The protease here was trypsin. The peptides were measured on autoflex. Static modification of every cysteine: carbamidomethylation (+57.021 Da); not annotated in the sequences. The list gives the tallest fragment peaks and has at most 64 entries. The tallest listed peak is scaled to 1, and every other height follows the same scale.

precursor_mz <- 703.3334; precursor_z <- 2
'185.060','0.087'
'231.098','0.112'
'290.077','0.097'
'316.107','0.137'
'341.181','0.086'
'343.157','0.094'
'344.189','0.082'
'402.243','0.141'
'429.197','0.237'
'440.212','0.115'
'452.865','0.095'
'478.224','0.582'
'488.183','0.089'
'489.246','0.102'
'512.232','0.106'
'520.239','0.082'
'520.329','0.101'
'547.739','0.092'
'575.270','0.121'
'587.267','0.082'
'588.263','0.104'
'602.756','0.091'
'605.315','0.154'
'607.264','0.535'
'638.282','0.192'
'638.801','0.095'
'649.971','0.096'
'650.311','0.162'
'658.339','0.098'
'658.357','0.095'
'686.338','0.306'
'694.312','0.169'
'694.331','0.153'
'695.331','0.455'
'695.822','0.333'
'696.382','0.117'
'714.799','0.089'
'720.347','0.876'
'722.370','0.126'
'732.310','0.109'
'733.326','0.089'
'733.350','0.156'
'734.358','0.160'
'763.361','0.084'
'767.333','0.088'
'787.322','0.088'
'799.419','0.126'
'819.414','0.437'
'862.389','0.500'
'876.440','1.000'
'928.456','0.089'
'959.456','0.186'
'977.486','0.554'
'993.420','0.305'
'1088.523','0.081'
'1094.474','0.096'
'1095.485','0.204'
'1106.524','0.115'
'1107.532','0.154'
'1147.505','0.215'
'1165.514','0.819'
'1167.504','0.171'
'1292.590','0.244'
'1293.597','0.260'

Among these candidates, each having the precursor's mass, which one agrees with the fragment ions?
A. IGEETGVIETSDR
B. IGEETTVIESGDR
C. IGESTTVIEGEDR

A, sequence IGEETGVIETSDR.

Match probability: 0.99
Marked peaks: 231.098 internal ET, 429.197 b4, 478.224 y4, 489.246 y9^2+, 512.232 b5-H2O, 587.267 b6, 607.264 y5, 638.282 y12-NH3^2+, 658.339 a7, 686.338 b7, 694.331 precursor-H2O^2+, 720.347 y6, 799.419 b8, 819.414 y7, 876.440 y8, 928.456 b9, 977.486 y9, 1088.523 y10-H2O, 1106.524 y10, 1107.532 y10 iso1, 1292.590 y12, 1293.597 y12 iso1
Further peaks fit a co-eluting peptide: LQATMETDDNIR (2+), giving 402.243 y3, 862.389 y7, 993.420 y8, 1094.474 y9, 1165.514 y10